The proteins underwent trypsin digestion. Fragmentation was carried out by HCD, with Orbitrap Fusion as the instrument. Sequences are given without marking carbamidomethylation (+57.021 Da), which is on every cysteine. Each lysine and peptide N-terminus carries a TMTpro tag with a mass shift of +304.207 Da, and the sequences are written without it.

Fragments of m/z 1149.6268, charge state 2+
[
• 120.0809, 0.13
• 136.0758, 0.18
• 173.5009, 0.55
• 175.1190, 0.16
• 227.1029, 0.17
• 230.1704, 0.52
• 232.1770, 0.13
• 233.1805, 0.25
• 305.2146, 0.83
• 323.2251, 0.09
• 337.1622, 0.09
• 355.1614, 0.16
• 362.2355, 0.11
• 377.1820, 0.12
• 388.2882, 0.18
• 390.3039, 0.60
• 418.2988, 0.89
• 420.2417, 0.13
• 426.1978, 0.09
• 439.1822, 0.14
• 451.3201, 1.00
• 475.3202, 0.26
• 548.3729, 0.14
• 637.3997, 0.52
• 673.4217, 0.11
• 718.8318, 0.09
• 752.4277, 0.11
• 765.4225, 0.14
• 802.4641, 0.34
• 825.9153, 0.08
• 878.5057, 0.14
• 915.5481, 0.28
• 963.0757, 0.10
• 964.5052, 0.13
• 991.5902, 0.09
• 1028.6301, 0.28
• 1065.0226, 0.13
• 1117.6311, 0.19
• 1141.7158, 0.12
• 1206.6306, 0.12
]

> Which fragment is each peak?
451.3201 → y1
637.3997 → y2
752.4277 → y3
418.2988 → b1
475.3202 → b2
673.4217 → b4
802.4641 → b5
915.5481 → b6
1028.6301 → b7
1141.7158 → b8
964.5052 → y5-CH4SO
1206.6306 → y7-CH4SO
390.3039 → a1
1117.6311 → parent-CH4SO++
305.2146 → whole tag

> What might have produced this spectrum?
IGPTELLIEM[Oxidation]EDWK
Confidence in the match: near certain, 99%

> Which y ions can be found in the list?
y1, y2 and y3.

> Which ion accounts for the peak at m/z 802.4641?
The ion observed at m/z 802.4641 is b5. It represents the first 5 residues (IGPTE), charge 1+.